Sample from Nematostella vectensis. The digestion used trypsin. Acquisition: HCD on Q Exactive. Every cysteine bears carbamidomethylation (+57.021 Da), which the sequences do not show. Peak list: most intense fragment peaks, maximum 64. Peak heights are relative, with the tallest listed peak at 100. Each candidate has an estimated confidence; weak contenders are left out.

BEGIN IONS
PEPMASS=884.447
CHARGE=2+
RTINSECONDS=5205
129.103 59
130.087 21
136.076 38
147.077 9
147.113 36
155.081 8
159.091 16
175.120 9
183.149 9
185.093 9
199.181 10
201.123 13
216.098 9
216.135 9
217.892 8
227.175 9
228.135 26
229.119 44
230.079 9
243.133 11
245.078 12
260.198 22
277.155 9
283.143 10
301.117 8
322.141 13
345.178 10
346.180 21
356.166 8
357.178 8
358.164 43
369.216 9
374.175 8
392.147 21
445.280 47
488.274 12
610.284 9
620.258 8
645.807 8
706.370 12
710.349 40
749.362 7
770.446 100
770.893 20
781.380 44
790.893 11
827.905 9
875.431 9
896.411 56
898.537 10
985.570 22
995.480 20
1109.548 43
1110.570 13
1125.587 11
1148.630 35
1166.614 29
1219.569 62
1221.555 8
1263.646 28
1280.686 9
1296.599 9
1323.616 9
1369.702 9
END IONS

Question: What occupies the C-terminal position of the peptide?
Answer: Lysine [K].

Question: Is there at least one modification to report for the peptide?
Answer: None.

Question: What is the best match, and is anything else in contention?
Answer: IDEFDYSKPLDGQIK
Est. probability: 99%

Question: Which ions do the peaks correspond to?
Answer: 147.113 = y1 +K, 260.198 = y2 +I, 445.280 = y4 +GQ, 770.446 = y7 +PLD, 898.537 = y8 +K, 985.570 = y9 +S, 1148.630 = y10 +Y, 827.905 = y14²⁺, 229.119 = b2 +ID, 358.164 = b3 +E, 620.258 = b5 +FD, 1323.616 = b11, 129.103 = y1-H2O, 130.087 = y1-NH3, 201.123 = a2, 875.431 = parent-H2O²⁺, 301.117 = int. DGQ, 392.147 = int. DEF, 136.076 = Imm-Y